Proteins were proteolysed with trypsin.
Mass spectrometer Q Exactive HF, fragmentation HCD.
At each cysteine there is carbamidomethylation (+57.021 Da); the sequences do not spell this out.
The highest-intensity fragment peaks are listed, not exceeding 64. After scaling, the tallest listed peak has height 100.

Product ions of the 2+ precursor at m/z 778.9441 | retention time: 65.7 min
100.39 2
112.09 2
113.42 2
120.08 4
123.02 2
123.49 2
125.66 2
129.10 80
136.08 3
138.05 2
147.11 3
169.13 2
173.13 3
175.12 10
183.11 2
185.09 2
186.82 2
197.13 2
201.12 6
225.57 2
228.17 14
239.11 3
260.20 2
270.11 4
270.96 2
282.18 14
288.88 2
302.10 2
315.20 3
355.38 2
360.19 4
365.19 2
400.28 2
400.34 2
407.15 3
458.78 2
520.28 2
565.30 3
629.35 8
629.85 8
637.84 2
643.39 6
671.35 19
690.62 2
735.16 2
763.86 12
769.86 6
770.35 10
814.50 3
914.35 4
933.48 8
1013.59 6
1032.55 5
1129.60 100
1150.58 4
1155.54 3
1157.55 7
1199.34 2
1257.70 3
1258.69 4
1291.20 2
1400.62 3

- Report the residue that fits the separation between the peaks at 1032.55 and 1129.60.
  Here the gap is 97.05, a match for proline (P) with its residue mass of 97.05.

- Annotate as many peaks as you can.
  {"112.09": "Imm-R-NH3", "136.08": "Imm-Y", "169.13": "internal PV-CO", "173.13": "a2", "175.12": "y1", "183.11": "b2-H2O", "185.09": "internal SP", "197.13": "internal PV", "201.12": "b2", "228.17": "internal VK", "282.18": "b3-H2O", "315.20": "internal SVK", "360.19": "internal PVY", "565.30": "y10++", "629.35": "y11++", "629.85": "y11++ isotope", "671.35": "y6", "933.48": "y8", "1032.55": "y9", "1129.60": "y10", "1257.70": "y11"}

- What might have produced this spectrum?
    ISVKPVYVPTSPNR (99%)

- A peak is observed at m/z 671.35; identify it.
  The ion observed at m/z 671.35 is y6. It represents the last 6 residues (PTSPNR), charge 1+.

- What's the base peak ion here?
  The peak at m/z 1129.60 is y10: the last 10 residues (PVYVPTSPNR), charge 1+.

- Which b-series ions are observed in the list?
  b2.